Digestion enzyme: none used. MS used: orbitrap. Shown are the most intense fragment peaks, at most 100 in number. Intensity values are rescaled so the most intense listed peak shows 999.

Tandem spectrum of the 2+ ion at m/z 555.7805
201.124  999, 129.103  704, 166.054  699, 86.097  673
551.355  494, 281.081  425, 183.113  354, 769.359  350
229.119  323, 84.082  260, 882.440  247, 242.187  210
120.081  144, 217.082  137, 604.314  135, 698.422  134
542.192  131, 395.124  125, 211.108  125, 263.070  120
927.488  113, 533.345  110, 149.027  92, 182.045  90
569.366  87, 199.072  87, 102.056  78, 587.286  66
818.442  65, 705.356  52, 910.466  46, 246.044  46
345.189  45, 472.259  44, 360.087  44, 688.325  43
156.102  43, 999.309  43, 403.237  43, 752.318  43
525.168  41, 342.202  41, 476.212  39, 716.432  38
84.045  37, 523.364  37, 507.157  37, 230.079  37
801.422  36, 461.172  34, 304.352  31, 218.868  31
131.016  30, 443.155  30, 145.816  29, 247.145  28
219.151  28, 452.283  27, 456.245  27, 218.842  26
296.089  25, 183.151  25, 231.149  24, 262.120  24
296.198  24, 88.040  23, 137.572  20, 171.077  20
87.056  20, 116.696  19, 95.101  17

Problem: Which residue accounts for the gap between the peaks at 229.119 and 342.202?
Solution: Subtraction gives 113.083, which matches the residue mass of leucine or isoleucine (L/I) (113.084).

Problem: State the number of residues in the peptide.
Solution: Residue count: 9.

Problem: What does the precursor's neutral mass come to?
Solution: M = (m/z − 1.00728) × 2 = 1109.546 Da.

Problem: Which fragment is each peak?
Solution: y1 (166.054) | y2 (281.081) | y3 (395.124) | y4 (542.192) | y6 (769.359) | y7 (882.440) | b2 (229.119) | b3 (342.202) | b5 (569.366) | b6 (716.432) | y2-CH4SO (217.082) | y2-H2O (263.070) | y4-NH3 (525.168) | y6-CH4SO (705.356) | y7-CH4SO (818.442) | b2-H2O (211.108) | b4-H2O (452.283) | b5-H2O (551.355) | b6-H2O (698.422) | b8-H2O (927.488) | a1 (102.056) | a2 (201.124) | int(VF-CO) (219.151) | int(ND) (230.079) | int(IK) (242.187) | int(VF) (247.145) | int(FN) (262.120) | int(VFND) (476.212) | imm E-H2O (84.045) | imm K-NH3 (84.082) | imm L/I (86.097) | imm N (87.056) | imm D (88.040) | imm F (120.081)

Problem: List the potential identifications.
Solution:
#1 EVIKVFNDM(ox) (prob. 0.99)

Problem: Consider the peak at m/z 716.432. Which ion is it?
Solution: Peak m/z 716.432 -> b6: the first 6 residues (EVIKVF), charge 1+.

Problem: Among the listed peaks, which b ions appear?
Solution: b2, b3, b5 and b6.

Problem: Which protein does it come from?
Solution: Cofilin-2 (CFL2, Q9Y281), residues 10 to 18.